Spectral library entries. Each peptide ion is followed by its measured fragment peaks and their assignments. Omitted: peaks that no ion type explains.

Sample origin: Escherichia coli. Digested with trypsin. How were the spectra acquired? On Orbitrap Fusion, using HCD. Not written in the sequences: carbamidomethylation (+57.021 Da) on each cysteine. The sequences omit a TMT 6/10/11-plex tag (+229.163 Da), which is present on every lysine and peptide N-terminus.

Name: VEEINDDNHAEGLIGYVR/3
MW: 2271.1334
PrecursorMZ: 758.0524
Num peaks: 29
110.071 98 immonium H
136.075 13 immonium Y
175.119 83 y1+
252.109 12 int(NH)
257.160 13 y2-NH3+
301.250 15 a1+
329.244 24 b1+
430.292 11 a2+
458.287 41 b2+
477.246 12 y4-NH3+
494.271 31 y4+
587.329 66 b3+
607.355 24 y5+
639.796 15 b9-NH3++
648.309 34 b9++
683.828 12 b10++
700.412 33 b4+
768.351 12 b12-NH3++
768.847 14 b12-NH3++ 13C
776.860 25 b12++
777.460 69 y7+
814.455 19 b5+
888.488 13 y8-H2O+
906.502 88 y8+
929.482 26 b6+
977.539 100 y9+
1044.509 57 b7+
1130.557 13 a8+
1158.551 71 b8+
Confidence: 99%

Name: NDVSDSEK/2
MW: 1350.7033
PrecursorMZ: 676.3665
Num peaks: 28
316.225 8 a1+
344.220 23 b1+
376.282 39 y1+
442.220 2 b2-NH3+
459.247 100 b2+
505.325 10 y2+
530.321 7 a3+
558.315 28 b3+
574.347 3 y3-H2O+
592.357 77 y3+
617.353 3 a4+
645.348 12 b4+
667.361 22 precursor-H2O++
667.854 27 precursor-NH3++
707.384 13 y4+
742.364 3 b5-H2O+
743.348 3 b5-NH3+
760.374 71 b5+
776.406 3 y5-H2O+
794.416 36 y5+
847.406 11 b6+
875.474 2 y6-H2O+
893.484 37 y6+
948.454 7 a7+
958.438 3 b7-H2O+
976.449 20 b7+
990.501 3 y7-H2O+
1008.512 16 y7+
Confidence: 99%

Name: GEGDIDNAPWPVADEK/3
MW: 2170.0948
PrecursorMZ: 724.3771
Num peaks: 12
376.280 23 y1+
416.240 21 b2+
444.258 40 y6++
505.324 41 y2+
588.289 84 b4+
691.390 67 y4+
790.458 29 y5+
816.401 46 b6+
887.508 100 y6+
930.442 69 b7+
973.483 18 a8+
1001.478 98 b8+
Confidence: 99%